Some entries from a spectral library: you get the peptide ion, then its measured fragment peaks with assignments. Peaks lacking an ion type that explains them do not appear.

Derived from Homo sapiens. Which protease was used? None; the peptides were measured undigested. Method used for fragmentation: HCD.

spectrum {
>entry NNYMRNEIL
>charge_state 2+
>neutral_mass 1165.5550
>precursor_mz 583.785
No.	m/z	Relative intensity (%)	ion
1	922.383	100.00	b7
2	938.479	53.08	y7
3	229.093	39.97	b2
4	905.357	38.13	b7-NH3
5	775.415	34.99	y6
6	136.076	32.32	imm Y
7	894.385	22.86	a7
8	132.102	21.84	y1
9	212.067	19.14	b2-NH3
10	1035.462	19.12	b8
11	392.158	14.81	b3
12	531.232	11.79	internal MRNE
13	453.181	11.74	b7-NH3++
14	461.700	10.61	b7++
15	245.187	9.43	y2
16	1018.444	9.22	b8-NH3
17	400.193	8.85	internal RNE
18	375.131	7.74	b3-NH3
19	793.346	6.63	b6
20	1052.519	4.97	y8
}
Confidence in the match: 0.99

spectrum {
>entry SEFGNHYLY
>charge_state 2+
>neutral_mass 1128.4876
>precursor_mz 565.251
No.	m/z	Relative intensity (%)	ion
1	189.087	100.00	a2
2	217.082	69.87	b2
3	182.081	41.19	y1
4	913.419	36.67	y7
5	136.076	35.60	imm Y
6	120.081	30.32	imm F
7	835.336	22.86	b7
8	456.199	14.82	internal FGNH
9	472.193	14.36	internal GNHY
10	672.273	13.45	b6
11	766.357	12.87	y6
12	948.418	11.03	b8
13	309.131	10.79	internal GNH
14	807.342	10.62	a7
15	595.290	8.11	y4
16	110.071	7.50	imm H
17	301.130	6.13	internal HY
18	920.432	6.03	a8
19	457.209	5.46	y7++
20	295.166	5.40	y2
21	896.400	5.30	y7-NH3
22	644.278	5.06	a6
}
Confidence in the match: 0.99

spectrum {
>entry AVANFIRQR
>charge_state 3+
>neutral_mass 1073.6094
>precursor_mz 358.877
No.	m/z	Relative intensity (%)	ion
1	452.760	100.00	y7++
2	143.118	62.06	a2
3	442.252	22.62	y3-NH3
4	702.405	21.42	y5-NH3
5	555.337	18.63	y4-NH3
6	502.294	16.50	y8++
7	175.119	16.41	y1
8	186.088	15.14	internal AN
9	171.113	12.62	b2
10	417.242	12.30	y6++
11	120.081	8.83	imm F
12	816.449	8.48	y6-NH3
13	303.177	7.64	y2
14	444.246	5.24	y7-NH3++
15	333.156	4.90	internal ANF
16	234.124	4.53	internal NF-CO
17	158.092	4.10	y1-NH3
18	112.087	3.48	imm R-NH3
19	408.727	3.27	y6-NH3++
20	887.482	3.25	y7-NH3
21	286.151	2.98	y2-NH3
22	262.119	2.21	internal NF
23	572.364	1.79	y4
24	719.430	1.63	y5
}
Confidence in the match: 0.99